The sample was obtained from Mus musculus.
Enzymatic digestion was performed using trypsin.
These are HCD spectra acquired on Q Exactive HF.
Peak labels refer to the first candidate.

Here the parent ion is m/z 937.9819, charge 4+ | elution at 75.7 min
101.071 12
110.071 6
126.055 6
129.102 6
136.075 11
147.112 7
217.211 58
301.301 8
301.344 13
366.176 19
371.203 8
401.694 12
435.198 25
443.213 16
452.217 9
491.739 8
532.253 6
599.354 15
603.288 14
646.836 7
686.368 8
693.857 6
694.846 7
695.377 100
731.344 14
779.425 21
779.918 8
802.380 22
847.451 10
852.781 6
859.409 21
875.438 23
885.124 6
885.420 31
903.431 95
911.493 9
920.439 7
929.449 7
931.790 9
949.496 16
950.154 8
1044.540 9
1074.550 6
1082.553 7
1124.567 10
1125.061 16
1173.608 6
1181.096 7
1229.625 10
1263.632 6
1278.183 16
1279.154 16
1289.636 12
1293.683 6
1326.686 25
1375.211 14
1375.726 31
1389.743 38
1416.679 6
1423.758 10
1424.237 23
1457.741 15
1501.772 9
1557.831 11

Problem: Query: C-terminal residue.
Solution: Lysine [K].

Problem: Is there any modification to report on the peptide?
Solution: No, there is none to report.

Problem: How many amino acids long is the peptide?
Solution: Its length is 35 residues.

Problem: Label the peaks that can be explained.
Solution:
101.071,Imm-Q
110.071,Imm-H
129.102,y1-H2O
136.075,Imm-Y
147.112,y1
366.176,b6++
371.203,y3
401.694,b7++
435.198,b3
443.213,b8-H2O++
452.217,b8++
491.739,b9-H2O++
532.253,b4
599.354,int PPPPPL
603.288,b5
686.368,y13-H2O++
694.846,b13++
695.377,y13++
731.344,b6
779.425,y15++
802.380,b7
875.438,a8
885.420,b8-H2O
903.431,b8
949.496,y27+++
1082.553,y10
1124.567,y21++
1125.061,y21++ isotope
1181.096,y22++
1229.625,y23++
1326.686,y25++
1375.211,y26++
1389.743,y13
1423.758,y27++
1501.772,b14
1557.831,y15

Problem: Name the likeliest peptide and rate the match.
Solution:
1. RYDPAQATPPPPPLPSQYSQPAPPLSSSSLHIHSK (firm)

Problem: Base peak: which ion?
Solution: What appears at m/z 695.377 is y13++, namely the last 13 residues (PPLSSSSLHIHSK), charge 2+.

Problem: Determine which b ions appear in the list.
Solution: b3, b4, b5, b6, b7, b8, b13 and b14.

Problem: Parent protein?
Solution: Tight junction protein 1 (Tjp1, P39447), residues 1416 to 1450.